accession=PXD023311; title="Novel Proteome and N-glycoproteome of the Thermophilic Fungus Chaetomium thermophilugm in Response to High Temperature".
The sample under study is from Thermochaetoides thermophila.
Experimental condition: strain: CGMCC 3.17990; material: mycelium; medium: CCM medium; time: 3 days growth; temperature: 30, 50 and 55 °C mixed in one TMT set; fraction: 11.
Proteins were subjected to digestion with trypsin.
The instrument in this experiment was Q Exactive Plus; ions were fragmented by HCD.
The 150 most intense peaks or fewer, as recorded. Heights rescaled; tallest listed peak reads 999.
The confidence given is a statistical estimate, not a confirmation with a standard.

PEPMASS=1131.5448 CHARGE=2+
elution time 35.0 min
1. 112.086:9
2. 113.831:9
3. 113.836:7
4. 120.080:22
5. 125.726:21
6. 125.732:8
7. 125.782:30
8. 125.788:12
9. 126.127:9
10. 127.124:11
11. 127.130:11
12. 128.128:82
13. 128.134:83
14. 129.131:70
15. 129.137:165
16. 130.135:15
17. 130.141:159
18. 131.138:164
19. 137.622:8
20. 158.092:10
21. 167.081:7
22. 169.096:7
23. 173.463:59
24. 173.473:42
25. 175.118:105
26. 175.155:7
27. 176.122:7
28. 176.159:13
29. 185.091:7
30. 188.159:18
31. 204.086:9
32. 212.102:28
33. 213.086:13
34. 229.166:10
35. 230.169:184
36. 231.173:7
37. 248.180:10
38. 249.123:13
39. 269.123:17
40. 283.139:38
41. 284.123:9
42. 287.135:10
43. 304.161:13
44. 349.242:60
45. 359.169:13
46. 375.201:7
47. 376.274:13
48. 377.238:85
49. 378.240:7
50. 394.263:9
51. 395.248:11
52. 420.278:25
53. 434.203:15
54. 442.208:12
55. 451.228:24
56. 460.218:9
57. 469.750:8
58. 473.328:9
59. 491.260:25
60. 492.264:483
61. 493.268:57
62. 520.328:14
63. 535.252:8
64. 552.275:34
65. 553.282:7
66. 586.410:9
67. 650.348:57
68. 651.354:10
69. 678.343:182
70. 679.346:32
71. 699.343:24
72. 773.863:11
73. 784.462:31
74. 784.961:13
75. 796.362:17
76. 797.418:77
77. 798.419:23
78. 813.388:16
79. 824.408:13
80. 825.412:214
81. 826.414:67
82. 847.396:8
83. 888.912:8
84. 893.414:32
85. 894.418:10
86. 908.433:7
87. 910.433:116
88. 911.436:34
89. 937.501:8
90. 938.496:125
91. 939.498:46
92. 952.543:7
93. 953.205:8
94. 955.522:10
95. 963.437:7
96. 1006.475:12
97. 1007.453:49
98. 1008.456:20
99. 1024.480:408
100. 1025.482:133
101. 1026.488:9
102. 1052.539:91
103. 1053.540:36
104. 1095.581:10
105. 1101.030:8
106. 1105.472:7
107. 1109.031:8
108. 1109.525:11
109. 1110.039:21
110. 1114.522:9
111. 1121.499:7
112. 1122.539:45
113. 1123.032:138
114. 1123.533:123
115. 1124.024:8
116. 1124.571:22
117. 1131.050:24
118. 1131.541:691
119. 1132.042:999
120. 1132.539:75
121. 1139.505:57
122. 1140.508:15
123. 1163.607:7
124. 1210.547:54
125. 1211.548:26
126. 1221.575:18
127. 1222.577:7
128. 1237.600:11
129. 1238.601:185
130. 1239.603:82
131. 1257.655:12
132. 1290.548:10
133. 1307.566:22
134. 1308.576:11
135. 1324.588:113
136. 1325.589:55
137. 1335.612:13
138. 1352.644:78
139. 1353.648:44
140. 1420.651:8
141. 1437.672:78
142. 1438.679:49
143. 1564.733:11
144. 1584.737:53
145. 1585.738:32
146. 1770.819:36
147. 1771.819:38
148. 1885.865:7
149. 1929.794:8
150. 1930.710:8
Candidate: [TMT6plex]-FDWFLNADNPNFTFER 99%
Modified residues: a TMT 6/10/11-plex tag on the N-terminus
Formula: C104[13C]4H145N24[15N]O29
Monoisotopic mass: 2261.0745 Da
Mass error: +0.3 ppm
Bond coverage: 15 of 15
Neutral mass: 2261.075 Da
Order not fixed by the main ion series: none
Annotation:
| m/z | ion |
|---|---|
| 1132.042 | precursor++ isotope |
| 1131.541 | precursor++ |
| 492.264 | b2 |
| 1024.480 | y8 |
| 825.412 | b4 |
| 1238.601 | b8 |
| 230.169 | cleaved tag |
| 678.343 | b3 |
| 129.137 | reporter |
| 131.138 | reporter |
| 130.141 | reporter |
| 1123.032 | precursor-NH3++ |
| 1025.482 | y8 isotope |
| 938.496 | b5 |
| 1123.533 | precursor-NH3++ isotope |
| 910.433 | y7 |
| 1324.588 | y11 |
| 175.118 | y1 |
| 1052.539 | b6 |
| 377.238 | b1 |
| 128.134 | reporter |
| 1239.603 | b8 isotope |
| 128.128 | reporter |
| 1437.672 | y12 |
| 1352.644 | b9 |
| 797.418 | a4 |
| 1132.539 | precursor++ 2nd isotope |
| 129.131 | reporter |
| 826.414 | b4 isotope |
| 349.242 | a1 |
| 1139.505 | y9 |
| 493.268 | b2 isotope |
| 650.348 | a3 |
| 1325.589 | y11 isotope |
| 1210.547 | y10 |
| 1584.737 | y13 |
| 1438.679 | y12 isotope |
| 1007.453 | y8-NH3 |
| 939.498 | b5 isotope |
| 1122.539 | precursor-H2O++ |
| 1353.648 | b9 isotope |
| 1771.819 | y14 isotope |
| 1770.819 | y14 |
| 1053.540 | b6 isotope |
| 911.436 | y7 isotope |
| 552.275 | y4 |
| 679.346 | b3 isotope |
| 1585.738 | y13 isotope |
| 893.414 | y7-NH3 |
| 212.102 | internal NP |
| 1211.548 | y10 isotope |
| 451.228 | y3 |
| 699.343 | y5 |
| 798.419 | a4 isotope |
| 1307.566 | y11-NH3 |
| 120.080 | Imm-F |
| 1008.456 | y8-NH3 isotope |
| 1221.575 | b8-NH3 |
| 796.362 | y6-NH3 |
| 813.388 | y6 |
| 434.203 | y3-NH3 |
| 130.135 | reporter |
| 1140.508 | y9 isotope |
| 249.123 | internal FT |
| 359.169 | internal PNF |
| 1335.612 | b9-NH3 |
| 304.161 | y2 |
| 1006.475 | y8-H2O |
| 127.124 | reporter |
| 127.130 | reporter |
| 1308.576 | y11-NH3 isotope |
| 651.354 | a3 isotope |
| 158.092 | y1-NH3 |
| 894.418 | y7-NH3 isotope |
| 287.135 | y2-NH3 |
| 460.218 | internal PNFT |
| 126.127 | reporter |
| 112.086 | Imm-R-NH3 |
| 1026.488 | y8 2nd isotope |
| 1420.651 | y12-NH3 |
| 535.252 | y4-NH3 |
| 1222.577 | b8-NH3 isotope |
| 378.240 | b1 isotope |
| 176.122 | y1 isotope |
| 553.282 | y4 isotope |
| 1121.499 | y9-H2O |
| 375.201 | internal FLN |
| 231.173 | cleaved tag isotope |